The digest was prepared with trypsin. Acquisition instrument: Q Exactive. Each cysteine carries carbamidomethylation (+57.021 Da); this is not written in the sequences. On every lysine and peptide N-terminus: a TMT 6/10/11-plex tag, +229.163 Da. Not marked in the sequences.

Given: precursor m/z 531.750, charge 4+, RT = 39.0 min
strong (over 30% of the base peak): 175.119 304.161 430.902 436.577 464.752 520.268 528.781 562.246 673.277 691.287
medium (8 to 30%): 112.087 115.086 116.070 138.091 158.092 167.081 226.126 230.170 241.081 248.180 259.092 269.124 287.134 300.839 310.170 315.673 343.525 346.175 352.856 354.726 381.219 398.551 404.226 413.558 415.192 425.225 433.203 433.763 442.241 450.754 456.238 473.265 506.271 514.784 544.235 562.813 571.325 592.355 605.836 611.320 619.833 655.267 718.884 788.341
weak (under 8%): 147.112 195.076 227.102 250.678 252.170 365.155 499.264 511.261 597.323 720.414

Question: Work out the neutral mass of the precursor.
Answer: A neutral mass of 2122.971 Da follows from (m/z − 1.00728) × 4.

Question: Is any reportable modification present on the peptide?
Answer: Yes, the peptide has phosphorylation on S8.

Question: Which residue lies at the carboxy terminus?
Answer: Arginine [R].

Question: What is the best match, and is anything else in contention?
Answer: RRPCEQIS[Phospho]PEEEER (prob. 99%)

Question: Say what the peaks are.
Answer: Imm-R-NH3 112.087, y1-NH3 158.092, y1 175.119, int PE 227.102, cleaved tag 230.170, int EE-H2O 241.081, int EE 259.092, y2-NH3 287.134, y2 304.161, b5 3+ 310.170, b6 3+ 352.856, y3-H2O 415.192, y3 433.203, b5-NH3 2+ 456.238, b5 2+ 464.752, b6-NH3 2+ 520.268, b6 2+ 528.781, y4-H2O 544.235, y4 562.246, b8-H3PO4 2+ 619.833, y5-H2O 673.277, y5 691.287, y6 788.341

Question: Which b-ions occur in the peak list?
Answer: b5 and b6.

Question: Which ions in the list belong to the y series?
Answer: y1, y2, y3, y4, y5 and y6.

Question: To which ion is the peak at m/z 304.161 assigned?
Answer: The ion at m/z 304.161 is y2, corresponding to the last 2 residues (ER), charge 1+.

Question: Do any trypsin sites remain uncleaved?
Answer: The peptide has 1, after R1.